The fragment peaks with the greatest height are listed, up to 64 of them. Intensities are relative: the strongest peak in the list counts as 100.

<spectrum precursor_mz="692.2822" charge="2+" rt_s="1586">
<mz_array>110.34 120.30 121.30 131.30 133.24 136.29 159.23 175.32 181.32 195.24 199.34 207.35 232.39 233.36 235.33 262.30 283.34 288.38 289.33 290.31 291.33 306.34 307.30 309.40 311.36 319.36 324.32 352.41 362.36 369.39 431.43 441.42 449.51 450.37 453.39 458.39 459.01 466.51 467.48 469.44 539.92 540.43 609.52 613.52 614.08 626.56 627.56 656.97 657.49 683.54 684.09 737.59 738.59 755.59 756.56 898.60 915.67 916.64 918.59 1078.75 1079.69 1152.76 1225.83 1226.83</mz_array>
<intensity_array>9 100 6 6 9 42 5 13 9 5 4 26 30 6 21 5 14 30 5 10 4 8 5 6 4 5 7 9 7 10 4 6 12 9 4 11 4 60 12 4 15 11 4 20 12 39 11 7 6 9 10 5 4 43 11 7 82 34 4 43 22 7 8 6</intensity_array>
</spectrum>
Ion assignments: {"175.32": "y1 +R", "232.39": "y2 +G", "369.39": "y3 +H", "466.51": "y4 +P", "626.56": "y5 +C(+57.02)", "755.59": "y6 +E", "915.67": "y7 +C(+57.02)", "458.39": "y7^2+", "1078.75": "y8 +Y", "539.92": "y8^2+", "1225.83": "y9 +F", "613.52": "y9^2+", "656.97": "y10^2+ +S", "159.23": "b2 +AS", "306.34": "b3 +F", "469.44": "b4 +Y", "918.59": "b7 +C(+57.02)EC(+57.02)", "1152.76": "b9 +PH", "352.41": "y3-17", "609.52": "y5-17", "737.59": "y6-18", "898.60": "y7-17", "288.38": "b3-18", "131.30": "a2", "441.42": "a4", "449.51": "y4-17 or y7-18^2+", "683.54": "prec-18^2+", "110.34": "H immonium", "120.30": "F immonium", "136.29": "Y immonium", "467.48": "y4 isotope", "627.56": "y5 isotope", "756.56": "y6 isotope", "916.64": "y7 isotope", "1079.69": "y8 isotope", "1226.83": "y9 isotope"}
Matches:
  ASFYC(+57.02)EC(+57.02)PHGR | 0.99
Mods: carbamidomethylation on C5 and carbamidomethylation on C7
Measured neutral mass: 1382.550 Da

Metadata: The study's record names Homo sapiens and Mus musculus. The study examines how O-glucose glycans on EGF repeats of Notch receptors are elongated with galactose and sialic acid, and how this site-specific elongation on NOTCH1 EGF10 affects ligand binding and signalling. Glycopeptides from NOTCH1–3 EGF repeats were mapped by mass spectrometry, together with enzyme knockouts and point mutants. The proteins were cleaved with trypsin. Run on Orbitrap Fusion, fragmented with HCD. MS2 resolution: low (0.5 m/z tolerance).